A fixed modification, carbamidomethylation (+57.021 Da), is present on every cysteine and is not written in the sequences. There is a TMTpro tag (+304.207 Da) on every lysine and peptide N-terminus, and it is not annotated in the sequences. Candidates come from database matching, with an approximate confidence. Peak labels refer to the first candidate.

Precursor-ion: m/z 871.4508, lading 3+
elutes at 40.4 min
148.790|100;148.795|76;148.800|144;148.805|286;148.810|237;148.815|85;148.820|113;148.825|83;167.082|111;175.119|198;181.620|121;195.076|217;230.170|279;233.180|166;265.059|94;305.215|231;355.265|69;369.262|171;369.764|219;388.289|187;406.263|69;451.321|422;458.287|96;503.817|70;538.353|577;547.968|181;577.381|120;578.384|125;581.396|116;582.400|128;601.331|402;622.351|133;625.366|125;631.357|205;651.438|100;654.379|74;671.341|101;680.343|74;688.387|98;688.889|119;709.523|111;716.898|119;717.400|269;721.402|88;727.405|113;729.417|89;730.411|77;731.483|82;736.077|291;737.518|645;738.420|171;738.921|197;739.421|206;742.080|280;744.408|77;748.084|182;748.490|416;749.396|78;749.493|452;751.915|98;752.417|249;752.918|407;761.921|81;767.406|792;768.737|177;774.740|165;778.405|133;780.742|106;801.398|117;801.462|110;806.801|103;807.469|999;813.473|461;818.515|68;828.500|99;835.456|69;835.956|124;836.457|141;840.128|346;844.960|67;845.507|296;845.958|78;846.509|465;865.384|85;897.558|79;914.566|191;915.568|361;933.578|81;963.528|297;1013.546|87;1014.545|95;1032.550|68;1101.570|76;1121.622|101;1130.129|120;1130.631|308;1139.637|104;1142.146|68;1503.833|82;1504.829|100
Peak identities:
y1 451.321
y2 538.353
y3 651.438
y4 748.490
b1 737.518
b1^2+ 369.262
y6-H3PO4 914.566
b10-H3PO4^2+ 751.915
a1 709.523
tag ion 305.215
Best match: KPGNNEGS(ph)GAPS(ph)PLSK [fairly confident, 90%]
Precursor error: +2.9 ppm; Bonds covered: 5 of 15; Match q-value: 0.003; Source protein: Clathrin coat assembly protein AP180 (Snap91, Q61548); Protein positions: 289-304; Protein's organism: Mus musculus; Observed mass: 2611.331 Da; Order taken from the database: P2-S12

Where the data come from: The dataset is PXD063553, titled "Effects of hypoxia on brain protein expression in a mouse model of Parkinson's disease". This sample is of Mus musculus origin. Recorded for this sample: strain: C57BL/6J; material: substantia nigra; extract: phosphopeptide enrichment (Fe-NTA); method: TMTpro multiplex, Orbitrap LC-MS/MS; mixed conditions: alpha-synuclein monomer or preformed fibril injection, normoxia (21% oxygen) or hypoxia (11% oxygen). The sample was digested using trypsin. How were the ions fragmented? By HCD.